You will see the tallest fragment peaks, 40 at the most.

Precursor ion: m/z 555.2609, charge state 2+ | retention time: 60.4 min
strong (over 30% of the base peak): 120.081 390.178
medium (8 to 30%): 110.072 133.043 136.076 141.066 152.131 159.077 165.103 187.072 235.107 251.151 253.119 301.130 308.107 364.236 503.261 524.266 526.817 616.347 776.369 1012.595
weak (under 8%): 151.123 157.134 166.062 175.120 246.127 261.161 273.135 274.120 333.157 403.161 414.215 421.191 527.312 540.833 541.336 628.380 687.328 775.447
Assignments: y(2) +YA at 253.119, y(3) +H at 390.178, y(4) +I at 503.261, y(5) +I at 616.347, b(2) +AD at 187.072, y(2)-18 at 235.107, a(2) at 159.077, C[+57.0215]I-28 internal at 246.127, IH internal at 251.151, HY-28 internal at 273.135, C[+57.0215]I internal at 274.120, HY internal at 301.130, FC[+57.0215] internal at 308.107, IIH internal at 364.236, IHY internal at 414.215, FC[+57.0215]I internal at 421.191, C[+57.0215]IIH internal at 524.266, imm. H at 110.072, imm. F at 120.081, imm. C(cam) at 133.043, imm. Y at 136.076
Sequences that fit:
#1 ADFC[+57.0215]IIHYA [0.99]
Precursor mass error: +5.5 ppm
Matched intensity: 70%
Backbone bonds with an ion: 5 of 8
Neutral mass: 1108.507 Da
Specificity: one end was not made by the enzyme
Order taken from the database: A1-D2, F3-C4, Y8-A9

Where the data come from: Sample: Homo sapiens. Sample details: strain: SK-MEL-103; material: cells; treatment: bait: FLAG-S-NRAS Q61R; extract: tandem affinity purification (anti-FLAG then S-protein). Peptides were produced with trypsin as the protease. Spectra were acquired by HCD fragmentation; the instrument was Q Exactive.